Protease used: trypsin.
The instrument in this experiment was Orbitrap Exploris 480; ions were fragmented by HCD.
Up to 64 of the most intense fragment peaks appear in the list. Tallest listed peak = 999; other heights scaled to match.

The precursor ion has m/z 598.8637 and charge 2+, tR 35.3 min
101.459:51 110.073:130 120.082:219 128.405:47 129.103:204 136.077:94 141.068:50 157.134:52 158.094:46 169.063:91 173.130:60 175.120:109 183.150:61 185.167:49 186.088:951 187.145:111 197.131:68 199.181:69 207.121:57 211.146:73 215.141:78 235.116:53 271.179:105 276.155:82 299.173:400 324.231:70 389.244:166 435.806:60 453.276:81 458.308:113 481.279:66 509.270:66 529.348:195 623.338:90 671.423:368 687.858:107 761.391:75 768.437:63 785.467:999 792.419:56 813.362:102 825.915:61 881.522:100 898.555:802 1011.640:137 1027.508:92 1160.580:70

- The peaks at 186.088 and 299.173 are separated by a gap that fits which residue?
  The observed gap, 113.085, agrees with the residue mass of leucine or isoleucine (L/I), 113.084.

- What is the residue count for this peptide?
  It contains 12 residues.

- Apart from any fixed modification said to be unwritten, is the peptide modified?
  No, none.

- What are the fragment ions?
  y1 +R 175.120, y4 +GLL 458.308, y5 +A 529.348, y7 +AA 671.423, y8 +N 785.467, y9 +L 898.555, y10 +I 1011.640, b2 +AN 186.088, b3 +I 299.173, y8-NH3 768.437, y9-NH3 881.522, b2-NH3 169.063, b5-NH3 509.270, a2 158.094, a3 271.179

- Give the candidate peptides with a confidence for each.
  ANILNAAAGLLR
ID confidence: 0.99
Other contenders: none in contention

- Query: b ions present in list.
  b2 and b3.

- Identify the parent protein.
  Aldehyde dehydrogenase family (DEACI_3490, A0A8S0WA14), residues 70 to 81.

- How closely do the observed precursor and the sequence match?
  From the calculated m/z, 598.8591, an error of +7.6 ppm follows.